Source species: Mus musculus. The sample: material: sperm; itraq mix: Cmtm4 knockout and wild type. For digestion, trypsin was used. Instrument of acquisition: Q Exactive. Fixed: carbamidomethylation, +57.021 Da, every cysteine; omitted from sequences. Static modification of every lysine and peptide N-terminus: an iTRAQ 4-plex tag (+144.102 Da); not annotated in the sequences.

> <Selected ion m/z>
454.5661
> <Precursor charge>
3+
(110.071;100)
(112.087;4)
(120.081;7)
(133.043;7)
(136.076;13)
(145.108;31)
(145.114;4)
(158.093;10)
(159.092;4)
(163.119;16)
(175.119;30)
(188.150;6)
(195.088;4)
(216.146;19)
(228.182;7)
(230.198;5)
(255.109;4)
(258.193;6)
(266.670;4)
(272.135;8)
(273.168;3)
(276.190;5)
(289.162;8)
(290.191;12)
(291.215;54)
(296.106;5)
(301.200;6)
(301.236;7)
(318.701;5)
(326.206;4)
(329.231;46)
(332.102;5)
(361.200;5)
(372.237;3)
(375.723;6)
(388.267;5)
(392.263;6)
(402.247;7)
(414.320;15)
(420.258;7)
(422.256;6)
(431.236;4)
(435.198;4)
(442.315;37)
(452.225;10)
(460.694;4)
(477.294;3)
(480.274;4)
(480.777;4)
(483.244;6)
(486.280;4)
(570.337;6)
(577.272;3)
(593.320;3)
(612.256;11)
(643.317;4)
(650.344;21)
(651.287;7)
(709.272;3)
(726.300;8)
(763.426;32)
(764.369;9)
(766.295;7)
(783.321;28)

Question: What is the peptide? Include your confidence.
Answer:
#1 ALLHGNCYNR [0.99]

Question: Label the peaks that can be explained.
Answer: Imm-H at 110.07; b2 at 329.23; b3 at 442.32; tag ion at 145.11; y1 at 175.12; y6 at 783.32; b1 at 216.15; a3 at 414.32; Imm-Y at 136.08; b4(2+) at 290.19; y4 at 612.26; y1-17 at 158.09; y3 at 452.23; y2-17 at 272.14; y2 at 289.16; y5 at 726.30; y6-17 at 766.30; Imm-C(cam) at 133.04; a2 at 301.24; b6(2+) at 375.72; a1 at 188.15; internal GNC at 332.10; b5(2+) at 318.70; Imm-R-17 at 112.09; y7(2+) at 460.69; y3-17 at 435.20; internal HG at 195.09; y5-17 at 709.27

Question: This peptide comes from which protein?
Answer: Carnitine O-palmitoyltransferase 1, muscle isoform (Cpt1b, Q924X2), residues 442 to 451.

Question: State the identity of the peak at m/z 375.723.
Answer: The peak at m/z 375.723 comes from b6(2+), that is, the first 6 residues (ALLHGN), charge 2+.

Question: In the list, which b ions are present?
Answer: b1, b2, b3, b4, b5 and b6.